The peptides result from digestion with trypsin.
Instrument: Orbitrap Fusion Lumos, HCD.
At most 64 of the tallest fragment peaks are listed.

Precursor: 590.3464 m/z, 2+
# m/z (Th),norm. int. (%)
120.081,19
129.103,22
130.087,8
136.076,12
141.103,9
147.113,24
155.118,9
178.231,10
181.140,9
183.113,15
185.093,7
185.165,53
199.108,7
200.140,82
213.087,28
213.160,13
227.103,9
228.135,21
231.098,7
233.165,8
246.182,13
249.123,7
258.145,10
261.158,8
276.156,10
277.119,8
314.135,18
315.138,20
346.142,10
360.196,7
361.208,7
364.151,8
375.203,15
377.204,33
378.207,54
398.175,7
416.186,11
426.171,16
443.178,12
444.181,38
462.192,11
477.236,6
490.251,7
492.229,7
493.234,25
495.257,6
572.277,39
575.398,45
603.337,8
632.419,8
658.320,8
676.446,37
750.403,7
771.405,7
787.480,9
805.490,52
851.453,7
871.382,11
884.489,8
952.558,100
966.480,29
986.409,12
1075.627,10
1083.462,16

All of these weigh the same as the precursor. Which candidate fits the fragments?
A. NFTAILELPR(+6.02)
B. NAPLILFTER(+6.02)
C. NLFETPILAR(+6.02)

Answer: C

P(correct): 0.99
Peak identities: {"181.14": "y1", "575.40": "y5", "676.45": "y6", "805.49": "y7", "952.56": "y8", "228.14": "b2", "375.20": "b3", "787.48": "y7-H2O", "200.14": "a2", "120.08": "immonium F"}